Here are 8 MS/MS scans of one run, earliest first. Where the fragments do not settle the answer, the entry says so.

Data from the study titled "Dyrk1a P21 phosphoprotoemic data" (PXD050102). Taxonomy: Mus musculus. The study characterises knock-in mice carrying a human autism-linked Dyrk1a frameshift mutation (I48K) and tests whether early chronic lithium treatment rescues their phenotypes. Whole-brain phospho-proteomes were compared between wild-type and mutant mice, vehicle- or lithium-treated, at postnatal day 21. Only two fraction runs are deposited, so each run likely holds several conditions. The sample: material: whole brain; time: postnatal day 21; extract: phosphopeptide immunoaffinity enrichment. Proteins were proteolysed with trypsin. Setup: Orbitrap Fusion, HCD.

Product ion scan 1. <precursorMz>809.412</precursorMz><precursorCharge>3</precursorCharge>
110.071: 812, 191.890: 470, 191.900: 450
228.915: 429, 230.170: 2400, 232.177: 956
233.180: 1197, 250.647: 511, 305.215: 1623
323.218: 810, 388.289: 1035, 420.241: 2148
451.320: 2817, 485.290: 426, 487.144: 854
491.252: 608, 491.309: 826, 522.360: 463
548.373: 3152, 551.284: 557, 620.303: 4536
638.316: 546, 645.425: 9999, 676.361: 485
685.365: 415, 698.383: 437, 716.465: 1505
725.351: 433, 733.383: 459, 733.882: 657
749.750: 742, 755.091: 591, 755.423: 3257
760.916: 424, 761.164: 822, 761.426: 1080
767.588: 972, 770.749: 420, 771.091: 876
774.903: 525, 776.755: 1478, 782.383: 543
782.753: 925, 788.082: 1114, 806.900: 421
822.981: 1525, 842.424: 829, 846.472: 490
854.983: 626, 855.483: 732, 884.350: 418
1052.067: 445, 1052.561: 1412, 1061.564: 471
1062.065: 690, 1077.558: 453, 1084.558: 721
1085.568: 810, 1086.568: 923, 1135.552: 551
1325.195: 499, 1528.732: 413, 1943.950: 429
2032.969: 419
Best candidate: [TMTpro]-DMS[Phospho]PSK[TMTpro]DNM[Oxidation]APPK[TMTpro]
Estimated confidence: 90%
Runners-up: [TMTpro]-DMSPS[Phospho]K[TMTpro]DNM[Oxidation]APPK[TMTpro], probability 5%
Localization is not certain.
Assignments, taking the likeliest candidate:
  451.320 y1
  548.373 y2
  645.425 y3
  323.218 y3++
  716.465 y4
  854.983 y10++
  420.241 b1
  551.284 b2
  725.351 b7++
  846.472 y5-NH3
  822.981 y10-CH4SO++
  620.303 b3-H3PO4
  884.350 b5-H2O
  676.361 b7-H3PO4++
  733.383 b8-H3PO4++
  806.900 b9-H3PO4++
  842.424 b10-H3PO4++
  776.755 precursor-H3PO4+++
  788.082 precursor-CH4SO+++
  305.215 whole tag
  733.882 b8-H3PO4++ 13C
  855.483 y10++ 13C

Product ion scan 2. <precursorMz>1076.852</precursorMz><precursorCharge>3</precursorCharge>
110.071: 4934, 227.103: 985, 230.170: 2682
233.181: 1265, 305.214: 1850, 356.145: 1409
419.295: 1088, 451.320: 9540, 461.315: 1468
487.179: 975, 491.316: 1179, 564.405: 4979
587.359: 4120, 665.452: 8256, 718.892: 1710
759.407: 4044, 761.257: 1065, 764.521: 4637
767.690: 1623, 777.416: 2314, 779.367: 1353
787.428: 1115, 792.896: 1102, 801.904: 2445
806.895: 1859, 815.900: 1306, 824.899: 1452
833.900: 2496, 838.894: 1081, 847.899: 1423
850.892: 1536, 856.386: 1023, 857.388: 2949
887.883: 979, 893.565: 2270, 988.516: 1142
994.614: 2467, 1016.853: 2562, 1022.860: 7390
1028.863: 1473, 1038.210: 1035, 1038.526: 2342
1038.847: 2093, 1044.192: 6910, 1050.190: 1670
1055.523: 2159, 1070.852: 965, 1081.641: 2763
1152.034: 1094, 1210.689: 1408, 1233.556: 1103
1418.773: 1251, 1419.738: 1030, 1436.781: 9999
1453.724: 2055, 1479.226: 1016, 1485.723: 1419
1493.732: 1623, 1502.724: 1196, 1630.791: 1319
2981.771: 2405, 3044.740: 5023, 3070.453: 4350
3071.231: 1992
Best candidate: [TMTpro]-RGS[Phospho]GDSAAFTSM[Oxidation]SHPEESTEVTLK[TMTpro]
Estimated confidence: 85%
Runners-up: [TMTpro]-RGSGDS[Phospho]AAFTSM[Oxidation]SHPEESTEVTLK[TMTpro], probability 10%
Localization is not certain.
Assignments, taking the likeliest candidate:
  451.320 y1
  564.405 y2
  665.452 y3
  764.521 y4
  893.565 y5
  994.614 y6
  1081.641 y7
  1210.689 y8
  1436.781 y10
  718.892 y10++
  787.428 y11++
  461.315 b1
  857.388 b5
  1233.556 b9
  1418.773 y10-H2O
  1419.738 y10-NH3
  587.359 b3-H3PO4
  759.407 b5-H3PO4
  988.516 b8-H3PO4
  779.367 b13-H3PO4++
  847.899 b14-H3PO4++
  887.883 b14-H2O++
  1044.192 precursor-H3PO4+++
  1055.523 precursor-CH4SO+++
  1070.852 precursor-H2O+++
  227.103 internal PE
  356.145 internal PEE
  110.071 imm. H
  305.214 whole tag

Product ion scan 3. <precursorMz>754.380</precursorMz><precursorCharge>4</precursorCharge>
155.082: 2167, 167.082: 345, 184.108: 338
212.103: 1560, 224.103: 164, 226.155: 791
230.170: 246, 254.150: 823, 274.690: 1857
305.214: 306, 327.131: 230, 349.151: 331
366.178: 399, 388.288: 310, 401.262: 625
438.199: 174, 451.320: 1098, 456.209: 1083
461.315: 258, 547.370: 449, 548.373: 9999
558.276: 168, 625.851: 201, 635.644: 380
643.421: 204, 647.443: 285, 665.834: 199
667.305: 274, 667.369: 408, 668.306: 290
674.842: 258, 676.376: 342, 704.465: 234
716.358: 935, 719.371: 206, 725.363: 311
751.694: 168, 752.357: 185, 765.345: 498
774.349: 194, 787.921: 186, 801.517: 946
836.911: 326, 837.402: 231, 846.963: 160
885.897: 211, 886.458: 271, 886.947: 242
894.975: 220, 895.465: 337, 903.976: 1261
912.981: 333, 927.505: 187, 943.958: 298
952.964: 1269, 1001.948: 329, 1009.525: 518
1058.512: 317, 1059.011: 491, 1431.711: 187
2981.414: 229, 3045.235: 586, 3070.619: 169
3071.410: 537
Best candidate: [TMTpro]-RLS[Phospho]SVS[Phospho]HSQTPGSVDPNPGVPK[TMTpro]
Estimated confidence: 40%
Runners-up: [TMTpro]-RLSS[Phospho]VS[Phospho]HSQTPGSVDPNPGVPK[TMTpro], probability 15%; [TMTpro]-RLS[Phospho]SVSHS[Phospho]QTPGSVDPNPGVPK[TMTpro], probability 15%; [TMTpro]-RLSS[Phospho]VSHS[Phospho]QTPGSVDPNPGVPK[TMTpro], probability 5%; other, probability 25%
Localization is not certain.
Assignments, taking the likeliest candidate:
  451.320 y1
  548.373 y2
  274.690 y2++
  647.443 y3
  704.465 y4
  801.517 y5
  401.262 y5++
  461.315 b1
  927.505 b5
  774.349 b10++
  1001.948 b15++
  668.306 b15+++
  643.421 b3-H3PO4
  674.842 b9-H3PO4++
  725.363 b10-H3PO4++
  765.345 b10-H2O++
  885.897 b13-H2O++
  952.964 b15-H3PO4++
  1058.512 b17-H3PO4++
  155.082 internal PG
  184.108 internal PN-CO
  212.103 internal PN
  254.150 internal PGV
  327.131 internal DPN
  366.178 internal PNPG
  456.209 internal PGSVD
  305.214 whole tag
  1059.011 b17-H3PO4++ 13C

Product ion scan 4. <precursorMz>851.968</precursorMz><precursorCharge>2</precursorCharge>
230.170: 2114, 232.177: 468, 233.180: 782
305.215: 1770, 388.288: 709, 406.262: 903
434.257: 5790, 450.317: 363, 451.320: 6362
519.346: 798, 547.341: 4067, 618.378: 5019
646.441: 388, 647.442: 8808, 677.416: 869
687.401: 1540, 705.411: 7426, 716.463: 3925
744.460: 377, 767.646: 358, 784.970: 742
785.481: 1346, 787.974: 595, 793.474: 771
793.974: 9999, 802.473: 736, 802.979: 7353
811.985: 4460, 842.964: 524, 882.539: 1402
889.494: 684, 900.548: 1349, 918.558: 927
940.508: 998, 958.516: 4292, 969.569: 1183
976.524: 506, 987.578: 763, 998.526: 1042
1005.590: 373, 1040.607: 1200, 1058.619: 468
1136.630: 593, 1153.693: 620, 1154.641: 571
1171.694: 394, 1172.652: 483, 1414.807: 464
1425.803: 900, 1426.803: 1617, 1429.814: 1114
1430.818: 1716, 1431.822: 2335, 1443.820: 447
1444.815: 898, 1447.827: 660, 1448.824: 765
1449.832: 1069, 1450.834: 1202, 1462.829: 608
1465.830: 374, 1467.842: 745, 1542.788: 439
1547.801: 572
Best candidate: [TMTpro]-EIASPSS[Phospho]PVK[TMTpro]
Estimated confidence: 99%
Runners-up: n/a
Assignments:
  451.320 y1
  647.442 y3
  998.526 y6
  434.257 b1
  547.341 b2
  618.378 b3
  705.411 b4
  889.494 b6
  716.463 y4-H3PO4
  900.548 y6-H3PO4
  987.578 y7-H3PO4
  1058.619 y8-H3PO4
  1171.694 y9-H3PO4
  687.401 b4-H2O
  958.516 b7-H3PO4
  1154.641 b9-H3PO4
  406.262 a1
  519.346 a2
  677.416 a4
  802.979 precursor-H3PO4++
  842.964 precursor-H2O++
  305.215 whole tag

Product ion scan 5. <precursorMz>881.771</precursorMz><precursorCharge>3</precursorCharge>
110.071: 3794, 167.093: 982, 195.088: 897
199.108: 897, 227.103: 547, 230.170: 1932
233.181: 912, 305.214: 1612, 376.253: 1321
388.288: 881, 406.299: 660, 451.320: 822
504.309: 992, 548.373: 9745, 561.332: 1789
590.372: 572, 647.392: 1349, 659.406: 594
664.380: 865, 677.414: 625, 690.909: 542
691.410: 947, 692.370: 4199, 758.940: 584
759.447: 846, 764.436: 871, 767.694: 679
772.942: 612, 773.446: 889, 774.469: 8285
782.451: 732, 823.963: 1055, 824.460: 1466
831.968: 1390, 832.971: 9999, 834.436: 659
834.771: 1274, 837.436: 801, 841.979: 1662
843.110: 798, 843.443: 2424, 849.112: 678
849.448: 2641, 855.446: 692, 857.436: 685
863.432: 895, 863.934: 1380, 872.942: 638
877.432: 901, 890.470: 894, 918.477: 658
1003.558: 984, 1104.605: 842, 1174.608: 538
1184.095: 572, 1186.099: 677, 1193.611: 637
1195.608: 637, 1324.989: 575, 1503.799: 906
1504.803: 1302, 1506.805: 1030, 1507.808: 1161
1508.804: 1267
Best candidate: [TMTpro]-AQGMPTLTSTS[Phospho]SEGHPEPK[TMTpro]
Estimated confidence: 30%
Runners-up: [TMTpro]-AQGMPTLTSTSS[Phospho]EGHPEPK[TMTpro], probability 25%; [TMTpro]-AQGMPTLTS[Phospho]TSSEGHPEPK[TMTpro], probability 20%; [TMTpro]-AQGMPTLTST[Phospho]SSEGHPEPK[TMTpro], probability 15%
Localization is not certain.
Assignments, taking the likeliest candidate:
  451.320 y1
  548.373 y2
  677.414 y3
  774.469 y4
  376.253 b1
  504.309 b2
  561.332 b3
  692.370 b4
  890.470 b6
  1003.558 b7
  1104.605 b8
  659.406 y3-H2O
  1174.608 b9-NH3
  664.380 a4
  849.112 precursor-H3PO4+++
  110.071 imm. H
  305.214 whole tag

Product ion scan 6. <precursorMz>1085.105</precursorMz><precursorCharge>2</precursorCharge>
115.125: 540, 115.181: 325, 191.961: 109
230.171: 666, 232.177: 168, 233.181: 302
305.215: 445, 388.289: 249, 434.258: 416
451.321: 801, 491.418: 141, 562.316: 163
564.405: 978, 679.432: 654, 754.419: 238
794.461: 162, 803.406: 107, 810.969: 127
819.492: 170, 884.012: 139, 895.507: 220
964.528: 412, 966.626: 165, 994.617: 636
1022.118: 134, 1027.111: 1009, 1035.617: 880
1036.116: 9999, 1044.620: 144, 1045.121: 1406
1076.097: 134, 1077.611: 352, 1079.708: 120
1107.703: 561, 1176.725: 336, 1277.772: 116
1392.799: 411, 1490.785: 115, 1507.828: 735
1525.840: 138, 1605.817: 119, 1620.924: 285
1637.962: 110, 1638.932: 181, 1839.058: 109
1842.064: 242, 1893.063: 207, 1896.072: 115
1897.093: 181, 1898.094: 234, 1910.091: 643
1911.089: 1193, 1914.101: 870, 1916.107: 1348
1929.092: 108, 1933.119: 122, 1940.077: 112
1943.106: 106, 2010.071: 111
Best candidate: [TMTpro]-EQK[TMTpro]LS[Phospho]TDDLK[TMTpro]
Estimated confidence: 98%
Runners-up: n/a
Assignments:
  451.321 y1
  564.405 y2
  679.432 y3
  794.461 y4
  895.507 y5
  434.258 b1
  562.316 b2
  994.617 b3
  1107.703 b4
  1490.785 b7
  1605.817 b8
  803.406 b8++
  964.528 y6-H3PO4
  1077.611 y7-H3PO4
  1637.962 y9-H3PO4
  819.492 y9-H3PO4++
  1176.725 b5-H3PO4
  1277.772 b6-H3PO4
  1392.799 b7-H3PO4
  1507.828 b8-H3PO4
  754.419 b8-H3PO4++
  1620.924 b9-H3PO4
  966.626 a3
  1079.708 a4
  1036.116 precursor-H3PO4++
  1076.097 precursor-H2O++
  305.215 whole tag

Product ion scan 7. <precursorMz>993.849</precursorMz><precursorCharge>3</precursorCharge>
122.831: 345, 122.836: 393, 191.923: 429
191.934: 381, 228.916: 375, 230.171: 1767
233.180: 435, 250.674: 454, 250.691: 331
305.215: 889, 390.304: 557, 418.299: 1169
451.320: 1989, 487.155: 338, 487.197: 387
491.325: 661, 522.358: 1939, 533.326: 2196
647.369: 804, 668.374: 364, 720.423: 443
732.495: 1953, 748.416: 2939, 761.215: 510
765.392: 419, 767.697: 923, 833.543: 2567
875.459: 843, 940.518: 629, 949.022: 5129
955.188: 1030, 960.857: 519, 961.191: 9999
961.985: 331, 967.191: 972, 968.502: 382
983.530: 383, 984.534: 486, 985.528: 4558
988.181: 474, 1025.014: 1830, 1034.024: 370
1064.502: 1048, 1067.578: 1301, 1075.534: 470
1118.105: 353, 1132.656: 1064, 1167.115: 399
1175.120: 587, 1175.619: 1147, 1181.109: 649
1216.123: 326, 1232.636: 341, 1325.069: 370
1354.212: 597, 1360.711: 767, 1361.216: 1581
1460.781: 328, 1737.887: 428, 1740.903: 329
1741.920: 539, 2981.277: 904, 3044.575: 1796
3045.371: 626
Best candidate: [TMTpro]-LDNTPAS[Phospho]PPRSPTEPSDTPIAK[TMTpro]
Estimated confidence: 99%
Runners-up: n/a
Assignments:
  451.320 y1
  522.358 y2
  732.495 y4
  833.543 y5
  1132.656 y8
  949.022 y15++
  418.299 b1
  533.326 b2
  647.369 b3
  748.416 b4
  983.530 y16-H3PO4++
  1067.578 y18-H3PO4++
  1118.105 y19-H3PO4++
  1175.120 y20-H3PO4++
  1232.636 y21-H3PO4++
  985.528 b7-H3PO4
  668.374 b10-H3PO4++
  875.459 b14-H3PO4++
  1025.014 b17-H3PO4++
  1075.534 b18-H3PO4++
  1216.123 b21-H3PO4++
  390.304 a1
  720.423 a4
  961.191 precursor-H3PO4+++
  988.181 precursor-NH3+++
  305.215 whole tag
  1175.619 y20-H3PO4++ 13C

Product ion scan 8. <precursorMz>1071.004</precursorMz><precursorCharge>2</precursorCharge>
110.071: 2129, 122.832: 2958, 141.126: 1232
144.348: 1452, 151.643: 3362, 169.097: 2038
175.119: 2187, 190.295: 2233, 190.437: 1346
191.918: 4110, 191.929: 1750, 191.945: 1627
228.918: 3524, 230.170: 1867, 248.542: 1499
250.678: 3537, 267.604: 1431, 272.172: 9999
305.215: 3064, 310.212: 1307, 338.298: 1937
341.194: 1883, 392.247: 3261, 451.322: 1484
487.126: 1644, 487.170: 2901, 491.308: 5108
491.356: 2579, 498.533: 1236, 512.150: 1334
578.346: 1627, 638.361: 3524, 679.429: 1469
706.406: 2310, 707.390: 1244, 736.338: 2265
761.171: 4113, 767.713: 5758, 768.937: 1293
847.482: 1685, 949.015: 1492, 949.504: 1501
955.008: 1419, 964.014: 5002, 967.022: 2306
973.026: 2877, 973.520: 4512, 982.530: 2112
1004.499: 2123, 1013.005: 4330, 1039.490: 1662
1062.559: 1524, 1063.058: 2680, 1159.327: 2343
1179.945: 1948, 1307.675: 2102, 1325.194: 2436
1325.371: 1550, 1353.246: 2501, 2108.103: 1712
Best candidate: [TMTpro]-SVSGASTGLSSS[Phospho]PLSS[Phospho]PR
Estimated confidence: 45%
Runners-up: [TMTpro]-SVSGAS[Phospho]TGLSSSPLSS[Phospho]PR, probability 25%; [TMTpro]-SVSGAST[Phospho]GLSSSPLSS[Phospho]PR, probability 5%; other, probability 25%
Localization is not certain.
Assignments, taking the likeliest candidate:
  175.119 y1
  272.172 y2
  736.338 y6
  392.247 b1
  578.346 b3
  706.406 b5
  341.194 y3-H3PO4
  638.361 y6-H3PO4
  1307.675 b12-H3PO4
  305.215 whole tag